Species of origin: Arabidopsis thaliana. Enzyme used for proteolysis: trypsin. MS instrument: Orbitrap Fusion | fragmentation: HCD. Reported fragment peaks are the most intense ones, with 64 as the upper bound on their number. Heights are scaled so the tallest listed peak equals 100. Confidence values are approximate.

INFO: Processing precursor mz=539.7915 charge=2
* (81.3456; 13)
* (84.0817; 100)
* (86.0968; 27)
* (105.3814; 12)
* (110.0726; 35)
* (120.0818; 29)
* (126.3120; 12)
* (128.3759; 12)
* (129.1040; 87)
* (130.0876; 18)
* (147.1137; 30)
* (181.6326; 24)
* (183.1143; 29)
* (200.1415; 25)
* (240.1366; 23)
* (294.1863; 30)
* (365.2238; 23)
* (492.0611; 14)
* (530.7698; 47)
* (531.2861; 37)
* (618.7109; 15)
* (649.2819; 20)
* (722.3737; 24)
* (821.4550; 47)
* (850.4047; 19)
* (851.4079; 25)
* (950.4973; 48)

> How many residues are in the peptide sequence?
Length: 9 residues.

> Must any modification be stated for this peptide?
No modifications to list.

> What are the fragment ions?
84.0817 -> K-NH3 immonium | 86.0968 -> L/I immonium | 120.0818 -> F immonium | 129.1040 -> y_1-H2O | 130.0876 -> y_1-NH3 | 147.1137 -> y_1 | 240.1366 -> b_2-H2O | 294.1863 -> y_2 | 365.2238 -> y_3 | 531.2861 -> prec-NH3²⁺ | 722.3737 -> y_6 | 821.4550 -> y_7 | 950.4973 -> y_8

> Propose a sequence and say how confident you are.
KEVDIEAFK
Confidence in the match: 99%

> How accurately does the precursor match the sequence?
m/z calculated: 539.7926. Resulting error: -2.0 ppm.

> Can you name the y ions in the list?
y1, y2, y3, y6, y7 and y8.

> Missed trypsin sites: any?
Count: 1. Location: after K1.